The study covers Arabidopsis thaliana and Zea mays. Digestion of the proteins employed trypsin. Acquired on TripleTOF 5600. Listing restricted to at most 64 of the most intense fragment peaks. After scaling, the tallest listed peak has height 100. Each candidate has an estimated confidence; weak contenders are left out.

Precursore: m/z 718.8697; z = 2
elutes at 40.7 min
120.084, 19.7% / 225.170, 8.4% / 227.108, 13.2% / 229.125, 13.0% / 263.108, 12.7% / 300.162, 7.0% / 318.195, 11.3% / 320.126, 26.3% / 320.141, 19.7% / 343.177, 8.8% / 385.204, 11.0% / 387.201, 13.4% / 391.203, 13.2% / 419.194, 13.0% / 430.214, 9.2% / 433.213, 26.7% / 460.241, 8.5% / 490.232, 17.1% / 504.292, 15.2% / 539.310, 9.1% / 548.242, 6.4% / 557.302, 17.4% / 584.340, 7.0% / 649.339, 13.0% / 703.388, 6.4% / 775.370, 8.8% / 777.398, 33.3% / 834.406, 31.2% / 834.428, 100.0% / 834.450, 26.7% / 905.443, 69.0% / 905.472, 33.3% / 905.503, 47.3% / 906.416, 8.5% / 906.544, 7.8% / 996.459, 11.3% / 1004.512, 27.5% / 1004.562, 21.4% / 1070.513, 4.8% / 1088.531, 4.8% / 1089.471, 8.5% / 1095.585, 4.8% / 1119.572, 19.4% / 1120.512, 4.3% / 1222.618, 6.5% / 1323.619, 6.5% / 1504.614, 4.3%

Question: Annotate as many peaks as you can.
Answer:
649.34,y6
777.40,y8
834.43,y9
905.47,y10
1004.51,y11
1119.57,y12
1323.62,y14
433.21,b4
1120.51,b12
229.13,y2-NH3
300.16,b3-H2O
320.13,internal GFD
419.19,internal GFDV
120.08,F immonium

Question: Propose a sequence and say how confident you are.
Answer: IGFDVAGGAANFAAR (prob. 99%)

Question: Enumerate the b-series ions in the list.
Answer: b4 and b12.